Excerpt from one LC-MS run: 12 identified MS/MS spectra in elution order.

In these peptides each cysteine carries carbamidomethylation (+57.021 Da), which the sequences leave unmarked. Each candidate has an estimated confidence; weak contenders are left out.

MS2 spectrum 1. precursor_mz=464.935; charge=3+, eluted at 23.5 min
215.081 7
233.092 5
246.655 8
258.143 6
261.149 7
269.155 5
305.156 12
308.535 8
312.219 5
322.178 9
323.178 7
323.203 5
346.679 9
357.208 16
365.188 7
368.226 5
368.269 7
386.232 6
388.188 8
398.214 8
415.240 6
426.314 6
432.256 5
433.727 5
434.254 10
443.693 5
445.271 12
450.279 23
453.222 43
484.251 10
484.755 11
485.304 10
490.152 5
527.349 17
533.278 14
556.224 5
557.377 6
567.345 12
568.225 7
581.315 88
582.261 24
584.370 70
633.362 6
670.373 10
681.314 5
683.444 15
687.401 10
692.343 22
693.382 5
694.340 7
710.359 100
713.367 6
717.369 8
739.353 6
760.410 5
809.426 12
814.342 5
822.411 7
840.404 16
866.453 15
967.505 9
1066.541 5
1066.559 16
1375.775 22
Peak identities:
ion	m/z
y3 +FRK	450.28
y4 +M	581.32
y5 +E	710.36
y6 +V	809.43
y7 +G	866.45
y7 2+	433.73
y8 +T	967.51
y8 2+	484.25
y9 +V	1066.56
b5	527.35
b6 +G	584.37
b7 +V	683.44
y5-H2O	692.34
y5-H2O 2+	346.68
b6-NH3	567.35
internal VTG	258.14
internal VVTG	357.21
y8 2+ 13C	484.76
Best match: KVVVTGVEMFRK (99%)
Elemental formula: C63H109N17O16S; Calculated mass: 1391.7959 Da; Explained intensity: 54%; Bond coverage: 7 of 11; Precursor neutral mass: 1391.783 Da

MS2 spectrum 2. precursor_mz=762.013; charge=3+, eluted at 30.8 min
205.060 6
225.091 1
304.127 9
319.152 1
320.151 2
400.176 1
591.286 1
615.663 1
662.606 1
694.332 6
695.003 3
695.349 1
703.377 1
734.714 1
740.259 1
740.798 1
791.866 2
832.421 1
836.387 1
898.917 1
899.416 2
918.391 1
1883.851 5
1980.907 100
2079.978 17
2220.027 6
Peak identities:
ion	m/z
y6	703.38
y7 +E	832.42
y17 2+	898.92
y18 +S	1883.85
y19 +P	1980.91
y20 +V	2079.98
b3 +GM[+15.9949]V	304.13
Best match: GM[+15.9949]VPSGASTGEYEAVELRDGDK (90%)
Elemental formula: C94H150N26O38S; Calculated mass: 2283.0325 Da; Explained intensity: 76%; Bond coverage: 6 of 21; Precursor neutral mass: 2283.017 Da

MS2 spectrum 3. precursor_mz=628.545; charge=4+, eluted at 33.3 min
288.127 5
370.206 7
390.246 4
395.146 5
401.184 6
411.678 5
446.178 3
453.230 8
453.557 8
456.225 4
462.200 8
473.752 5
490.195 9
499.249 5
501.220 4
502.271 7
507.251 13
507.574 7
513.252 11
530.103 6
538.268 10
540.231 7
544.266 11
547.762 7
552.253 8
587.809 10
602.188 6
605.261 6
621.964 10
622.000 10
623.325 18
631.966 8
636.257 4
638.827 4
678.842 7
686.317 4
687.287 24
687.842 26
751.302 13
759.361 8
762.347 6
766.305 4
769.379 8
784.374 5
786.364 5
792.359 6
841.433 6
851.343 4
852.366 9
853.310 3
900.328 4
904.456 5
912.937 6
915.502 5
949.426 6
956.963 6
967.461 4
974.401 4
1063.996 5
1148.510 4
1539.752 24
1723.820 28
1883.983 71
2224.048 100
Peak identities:
ion	m/z
y3 +KSR	390.25
y8 2+	473.75
y9 2+ +E	538.27
y10 2+ +V	587.81
y11 2+ +A	623.33
y12 2+ +E	687.84
y13 2+ +Y	769.38
y13 3+	513.25
y15 +GE	1723.82
y16 2+ +T	912.94
y20 2+	1064.00
y21 +P	2224.05
b11	974.40
y12-H2O 2+	678.84
Best match: GMVPSGASTGEYEAVELRDGDKSR (90%)
Elemental formula: C103H167N31O40S; Calculated mass: 2510.1707 Da; Explained intensity: 37%; Bond coverage: 11 of 23; Precursor neutral mass: 2510.151 Da

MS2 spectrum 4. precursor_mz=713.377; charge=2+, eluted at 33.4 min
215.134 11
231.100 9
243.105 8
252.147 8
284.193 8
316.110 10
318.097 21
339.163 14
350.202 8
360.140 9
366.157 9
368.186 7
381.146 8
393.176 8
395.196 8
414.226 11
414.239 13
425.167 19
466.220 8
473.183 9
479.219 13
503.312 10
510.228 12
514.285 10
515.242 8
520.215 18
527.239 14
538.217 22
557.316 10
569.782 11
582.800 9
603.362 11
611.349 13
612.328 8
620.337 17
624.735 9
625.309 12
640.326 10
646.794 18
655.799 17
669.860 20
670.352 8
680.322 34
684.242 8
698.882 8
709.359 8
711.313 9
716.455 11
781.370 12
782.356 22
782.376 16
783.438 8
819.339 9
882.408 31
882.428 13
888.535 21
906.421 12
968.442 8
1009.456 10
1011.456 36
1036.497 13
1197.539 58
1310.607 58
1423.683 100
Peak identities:
ion	m/z
y5	603.36
y6 +I	716.46
y8 +AT	888.54
y12 2+	669.86
b5	538.22
b10 2+	527.24
b12 2+ +LL	640.33
y11-H2O 2+	612.33
b5-H2O	520.22
b9-H2O	906.42
a5	510.23
Best match: SPESHATITELLK (90%)
Elemental formula: C62H104N16O22; Calculated mass: 1424.7511 Da; Explained intensity: 16%; Bond coverage: 6 of 12; Precursor neutral mass: 1424.739 Da

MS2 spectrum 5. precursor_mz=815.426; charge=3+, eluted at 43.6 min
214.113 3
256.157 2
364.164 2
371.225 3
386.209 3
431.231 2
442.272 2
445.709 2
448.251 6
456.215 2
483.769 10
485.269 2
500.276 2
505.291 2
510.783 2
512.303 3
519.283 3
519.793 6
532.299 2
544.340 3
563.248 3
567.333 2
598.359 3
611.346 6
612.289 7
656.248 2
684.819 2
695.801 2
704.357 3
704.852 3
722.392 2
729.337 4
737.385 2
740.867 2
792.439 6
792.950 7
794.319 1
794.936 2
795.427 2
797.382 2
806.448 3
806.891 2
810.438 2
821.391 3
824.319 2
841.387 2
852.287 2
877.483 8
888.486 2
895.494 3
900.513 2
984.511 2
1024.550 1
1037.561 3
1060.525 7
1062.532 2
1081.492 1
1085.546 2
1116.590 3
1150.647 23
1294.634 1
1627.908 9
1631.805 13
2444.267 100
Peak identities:
ion	m/z
y4	532.30
y7 2+ +DNE	445.71
y9 +GL	1060.53
y10 2+ +Y	612.29
y11 +A	1294.63
y12 2+ +L	704.36
b8	895.49
b8 2+	448.25
b9 2+ +A	483.77
b10 +A	1037.56
b10 2+	519.28
b11 +L	1150.65
b12 2+ +A	611.35
b20 2+	1085.55
y3-H2O	386.21
b7-H2O	806.45
b8-H2O	877.48
b10-NH3 2+	510.78
parent	2444.27
y12 2+ 13C	704.85
Best match: RIINEPTAAALAYGLDNEKEQK (90%)
Elemental formula: C106H174N30O36; Calculated mass: 2443.2707 Da; Explained intensity: 61%; Bond coverage: 9 of 21; Precursor neutral mass: 2443.256 Da

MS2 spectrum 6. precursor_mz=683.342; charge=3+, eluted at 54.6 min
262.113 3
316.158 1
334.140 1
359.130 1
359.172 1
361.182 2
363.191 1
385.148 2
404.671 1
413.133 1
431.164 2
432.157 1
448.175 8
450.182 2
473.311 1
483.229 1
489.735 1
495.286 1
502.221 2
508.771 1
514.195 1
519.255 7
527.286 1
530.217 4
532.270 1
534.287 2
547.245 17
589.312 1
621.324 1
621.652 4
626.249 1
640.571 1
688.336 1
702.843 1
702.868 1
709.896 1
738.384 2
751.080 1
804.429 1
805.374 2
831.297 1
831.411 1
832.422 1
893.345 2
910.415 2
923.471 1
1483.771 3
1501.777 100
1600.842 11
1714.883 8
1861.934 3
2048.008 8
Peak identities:
ion	m/z
y4	473.31
y7 +TDD	804.43
y13 2+	702.87
y14 +P	1501.78
y15 +V	1600.84
y16 +N	1714.88
y17 +F	1861.93
y17 3+	621.32
b3 +ADF	334.14
b4 +N	448.18
b5 +V	547.25
y14-H2O	1483.77
b4-NH3	431.16
b5-NH3	530.22
a5	519.26
parent	2048.01
internal FNV	361.18
Best match: ADFNVPLDGTTITDDGRIK (90%)
Elemental formula: C88H142N24O32; Calculated mass: 2047.0222 Da; Explained intensity: 78%; Bond coverage: 7 of 18; Precursor neutral mass: 2047.004 Da

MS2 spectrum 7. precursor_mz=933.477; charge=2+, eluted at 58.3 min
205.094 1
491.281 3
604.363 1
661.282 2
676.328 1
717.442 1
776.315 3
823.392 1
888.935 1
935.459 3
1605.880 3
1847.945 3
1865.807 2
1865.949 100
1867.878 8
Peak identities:
ion	m/z
y4	491.28
y5 +I	604.36
y6 +L	717.44
y14	1605.88
b6	661.28
b7 +D	776.32
parent	1865.95
Best match: MEATLDDPYILITDKK (90%)
Elemental formula: C83H136N18O28S; Calculated mass: 1864.9492 Da; Explained intensity: 85%; Bond coverage: 6 of 15; Precursor neutral mass: 1864.939 Da

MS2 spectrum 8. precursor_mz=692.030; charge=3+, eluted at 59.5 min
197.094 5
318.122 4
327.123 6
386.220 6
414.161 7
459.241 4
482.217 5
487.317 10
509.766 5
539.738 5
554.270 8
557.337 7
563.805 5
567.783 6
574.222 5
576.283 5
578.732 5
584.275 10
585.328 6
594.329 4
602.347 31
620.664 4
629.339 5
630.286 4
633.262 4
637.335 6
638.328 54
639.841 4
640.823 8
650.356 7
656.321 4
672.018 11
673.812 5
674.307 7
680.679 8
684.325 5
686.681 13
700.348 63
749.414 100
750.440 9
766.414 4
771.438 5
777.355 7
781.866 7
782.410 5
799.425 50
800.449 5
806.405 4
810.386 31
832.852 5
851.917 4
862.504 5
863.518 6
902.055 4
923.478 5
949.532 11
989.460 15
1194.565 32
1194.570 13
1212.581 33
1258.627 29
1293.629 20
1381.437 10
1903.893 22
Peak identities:
ion	m/z
y4	487.32
y5 +D	602.35
y6 +F	749.41
y7 +I	862.50
y8 +S	949.53
y11 2+ +PDN	638.33
b5	585.33
b6 +D	700.35
b7 +V	799.43
b11	1212.58
y11-NH3	1258.63
b7-NH3	782.41
b10-H2O 2+	554.27
b11-H2O	1194.57
a5	557.34
internal PDNS	414.16
internal PDNSIF	674.31
Best match: KTQNLDVPDNSIFDIQVK (90%)
Elemental formula: C91H148N24O31; Calculated mass: 2073.0742 Da; Explained intensity: 54%; Bond coverage: 8 of 17; Precursor neutral mass: 2073.068 Da

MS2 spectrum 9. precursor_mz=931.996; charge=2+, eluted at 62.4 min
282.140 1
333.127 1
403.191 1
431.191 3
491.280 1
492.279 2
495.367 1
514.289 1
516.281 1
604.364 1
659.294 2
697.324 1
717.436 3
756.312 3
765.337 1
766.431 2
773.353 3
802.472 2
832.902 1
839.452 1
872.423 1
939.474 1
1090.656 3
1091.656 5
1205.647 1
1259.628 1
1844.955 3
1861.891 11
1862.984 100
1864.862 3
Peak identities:
ion	m/z
y4	491.28
y5 +I	604.36
y9	1090.66
y13 2+	766.43
b4	431.19
b7 +LND	773.35
b11	1259.63
b7-NH3	756.31
parent	1862.98
Best match: MEAVLNDPYILITDKK (90%)
Elemental formula: C84H139N19O26S; Calculated mass: 1861.9859 Da; Explained intensity: 72%; Bond coverage: 5 of 15; Precursor neutral mass: 1861.977 Da

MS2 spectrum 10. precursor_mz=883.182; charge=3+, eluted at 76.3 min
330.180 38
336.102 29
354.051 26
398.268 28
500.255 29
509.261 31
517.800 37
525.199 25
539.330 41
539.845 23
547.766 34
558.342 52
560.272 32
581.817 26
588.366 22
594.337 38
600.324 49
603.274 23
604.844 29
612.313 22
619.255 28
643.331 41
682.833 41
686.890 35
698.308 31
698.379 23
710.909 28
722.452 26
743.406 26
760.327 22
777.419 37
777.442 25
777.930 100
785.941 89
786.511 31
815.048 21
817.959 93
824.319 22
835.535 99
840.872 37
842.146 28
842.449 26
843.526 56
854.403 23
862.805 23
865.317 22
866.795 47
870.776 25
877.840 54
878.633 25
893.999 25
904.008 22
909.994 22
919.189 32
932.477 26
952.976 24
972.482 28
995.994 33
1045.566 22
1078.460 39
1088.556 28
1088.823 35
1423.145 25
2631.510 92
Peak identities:
ion	m/z
y8	786.51
y9 +G	843.53
y15 2+	686.89
y17 2+ +PT	785.94
b4	398.27
b8	722.45
b9 +I	835.54
b11 2+ +IE	539.33
b17 2+	817.96
y17-NH3 2+	777.42
b19-H2O 2+	894.00
Best match: GVLKPGAVIIEPTSGNTGIGLASLAAIK (90%)
Elemental formula: C119H207N31O36; Calculated mass: 2646.5320 Da; Explained intensity: 25%; Bond coverage: 8 of 27; Precursor neutral mass: 2646.524 Da

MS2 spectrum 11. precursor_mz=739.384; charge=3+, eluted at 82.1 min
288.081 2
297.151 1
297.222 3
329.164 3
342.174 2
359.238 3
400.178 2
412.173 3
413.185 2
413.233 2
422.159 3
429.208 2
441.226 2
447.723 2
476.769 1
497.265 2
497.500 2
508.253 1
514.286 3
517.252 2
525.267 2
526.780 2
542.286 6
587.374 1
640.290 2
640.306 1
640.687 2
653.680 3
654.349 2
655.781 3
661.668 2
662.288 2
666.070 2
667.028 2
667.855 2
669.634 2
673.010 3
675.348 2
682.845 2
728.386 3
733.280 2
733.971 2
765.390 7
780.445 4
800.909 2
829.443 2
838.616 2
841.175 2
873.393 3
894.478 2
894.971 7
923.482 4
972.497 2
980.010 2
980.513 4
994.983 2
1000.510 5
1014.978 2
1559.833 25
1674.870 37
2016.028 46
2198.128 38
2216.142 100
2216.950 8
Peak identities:
ion	m/z
y3 +ALR	359.24
y7	765.39
y12 2+	675.35
y14 +PL	1559.83
y15 +D	1674.87
y16 2+ +I	894.48
y18 2+ +NG	980.01
y18 3+	653.68
y19 +G	2016.03
b5	429.21
b6 +I	542.29
b6-NH3	525.27
b7-NH3	640.29
parent	2216.14
internal LGNG	342.17
internal NGID	400.18
y18 2+ 13C	980.51
Best match: SLGNGIDPLEVIDKYGADALR (90%)
Elemental formula: C97H158N26O33; Calculated mass: 2215.1485 Da; Explained intensity: 62%; Bond coverage: 8 of 20; Precursor neutral mass: 2215.130 Da

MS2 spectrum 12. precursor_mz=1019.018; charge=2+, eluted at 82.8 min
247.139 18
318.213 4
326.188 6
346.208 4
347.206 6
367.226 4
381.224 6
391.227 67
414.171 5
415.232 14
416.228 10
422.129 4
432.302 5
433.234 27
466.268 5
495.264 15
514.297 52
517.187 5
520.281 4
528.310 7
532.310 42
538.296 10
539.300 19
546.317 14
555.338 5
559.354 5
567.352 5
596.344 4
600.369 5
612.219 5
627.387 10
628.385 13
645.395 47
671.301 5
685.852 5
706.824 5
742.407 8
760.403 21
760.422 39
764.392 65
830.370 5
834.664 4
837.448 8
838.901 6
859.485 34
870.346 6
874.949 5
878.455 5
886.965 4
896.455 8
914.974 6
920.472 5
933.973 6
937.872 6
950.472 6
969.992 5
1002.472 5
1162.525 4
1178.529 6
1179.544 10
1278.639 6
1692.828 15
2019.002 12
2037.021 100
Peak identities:
ion	m/z
y3 +PFK	391.23
y4 +F	538.30
y6 +PE	764.39
y10	1178.53
b2 +VF	247.14
b3 +V	346.21
b4 +S	433.23
b5 +V	532.31
b6 +L	645.40
b7 +D	760.42
b8 +V	859.49
b4-H2O	415.23
b5-H2O	514.30
b6-H2O	627.39
b7-H2O	742.41
a3	318.21
parent	2037.02
Best match: VFVSVLDVNDNAPEFPFK (90%)
Elemental formula: C96H141N21O28; Calculated mass: 2036.0255 Da; Explained intensity: 62%; Bond coverage: 10 of 17; Protein: Cadherin-related family member 5 (CDHR5, Q9HBB8); Precursor neutral mass: 2036.021 Da

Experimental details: Digestion protease: trypsin.